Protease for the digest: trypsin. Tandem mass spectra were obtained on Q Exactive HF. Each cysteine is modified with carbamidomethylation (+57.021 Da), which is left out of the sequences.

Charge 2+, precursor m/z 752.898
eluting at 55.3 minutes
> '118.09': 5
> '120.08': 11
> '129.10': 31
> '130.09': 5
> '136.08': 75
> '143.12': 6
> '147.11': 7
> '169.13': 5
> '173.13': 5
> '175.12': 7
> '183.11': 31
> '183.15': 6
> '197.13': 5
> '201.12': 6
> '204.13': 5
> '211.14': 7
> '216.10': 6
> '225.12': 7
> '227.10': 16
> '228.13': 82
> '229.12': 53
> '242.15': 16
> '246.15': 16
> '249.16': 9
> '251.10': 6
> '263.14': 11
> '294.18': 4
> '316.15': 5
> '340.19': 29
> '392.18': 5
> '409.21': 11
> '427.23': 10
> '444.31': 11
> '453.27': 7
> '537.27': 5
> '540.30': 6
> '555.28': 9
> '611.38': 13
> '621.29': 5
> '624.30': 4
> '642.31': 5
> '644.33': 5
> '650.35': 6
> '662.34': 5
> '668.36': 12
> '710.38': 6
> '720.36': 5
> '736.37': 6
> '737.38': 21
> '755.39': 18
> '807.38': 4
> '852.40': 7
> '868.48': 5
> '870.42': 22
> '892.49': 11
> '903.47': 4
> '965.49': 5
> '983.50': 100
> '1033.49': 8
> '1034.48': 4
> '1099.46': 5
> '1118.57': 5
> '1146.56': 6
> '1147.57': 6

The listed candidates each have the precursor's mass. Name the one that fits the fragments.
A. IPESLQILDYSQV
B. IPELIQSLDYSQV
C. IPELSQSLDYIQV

Which one? C, IPELSQSLDYIQV. For the b and y ions, the match counts are 8 for A, 5 for B and 12 for C.

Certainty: 99%
Identified fragments: y1 (118.09) | imm(Y) (136.08) | LS-CO internal (173.13) | LS-H2O internal (183.11) | a2 (183.15) | LS internal (201.12) | b2 (211.14) | SQ internal (216.10) | PE internal (227.10) | y2-H2O (228.13) | y2-NH3 (229.12) | IQ internal (242.15) | y2 (246.15) | SLD internal (316.15) | b3 (340.19) | LDY internal (392.18) | b4 (453.27) | b5 (540.30) | PELSQ internal (555.28) | PELSQS internal (642.31) | b6-H2O (650.35) | b6 (668.36) | b7-H2O (737.38) | b7 (755.39) | b8 (868.48) | y8 (965.49) | b9 (983.50) | a10 (1118.57) | b10 (1146.56)